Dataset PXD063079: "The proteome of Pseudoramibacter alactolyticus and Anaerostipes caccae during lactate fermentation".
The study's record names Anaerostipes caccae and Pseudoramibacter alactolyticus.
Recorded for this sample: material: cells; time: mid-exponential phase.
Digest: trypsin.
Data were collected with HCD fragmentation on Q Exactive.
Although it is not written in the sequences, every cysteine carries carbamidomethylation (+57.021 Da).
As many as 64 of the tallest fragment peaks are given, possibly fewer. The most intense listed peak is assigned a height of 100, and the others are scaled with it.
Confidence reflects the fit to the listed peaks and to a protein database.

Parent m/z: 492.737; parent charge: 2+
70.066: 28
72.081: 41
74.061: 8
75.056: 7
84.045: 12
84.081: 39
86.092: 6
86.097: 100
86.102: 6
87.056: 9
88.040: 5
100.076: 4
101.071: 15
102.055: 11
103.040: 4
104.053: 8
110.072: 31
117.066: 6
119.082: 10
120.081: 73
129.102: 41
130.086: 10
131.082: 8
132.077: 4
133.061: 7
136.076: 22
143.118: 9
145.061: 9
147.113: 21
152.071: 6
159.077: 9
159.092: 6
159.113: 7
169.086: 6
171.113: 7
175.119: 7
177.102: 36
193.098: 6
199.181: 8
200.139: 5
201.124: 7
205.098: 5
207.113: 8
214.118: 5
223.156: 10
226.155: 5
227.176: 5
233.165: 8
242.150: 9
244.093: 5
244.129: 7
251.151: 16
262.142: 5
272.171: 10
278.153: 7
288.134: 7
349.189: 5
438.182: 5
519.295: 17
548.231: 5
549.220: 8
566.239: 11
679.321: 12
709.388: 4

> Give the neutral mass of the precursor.
Take the m/z, subtract 1.00728, multiply what remains by 2, and you get 983.459 Da.

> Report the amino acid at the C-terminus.
It is lysine (K).

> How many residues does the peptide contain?
Residue count: 8.

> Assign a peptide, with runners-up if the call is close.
{"ASFIQCMK": "99%"}

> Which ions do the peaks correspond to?
147.113: y1
278.153: y2
438.182: y3
566.239: y4
679.321: y5
159.077: b2
129.102: y1-H2O
130.086: y1-NH3
548.231: y4-H2O
549.220: y4-NH3
288.134: b3-H2O
131.082: a2
84.045: Q-NH3 immonium
84.081: K-NH3 immonium
86.097: L/I immonium
101.071: Q immonium
104.053: M immonium
120.081: F immonium

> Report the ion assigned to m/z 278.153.
m/z 278.153 = y2; the last 2 residues (MK), charge 1+.

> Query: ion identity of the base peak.
The m/z 86.097 peak is L/I immonium, meaning the immonium ion of leucine or isoleucine.

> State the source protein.
Glycerol dehydrogenase (ANACAC_02203, B0MFV3, Anaerostipes caccae), residues 373 to 380.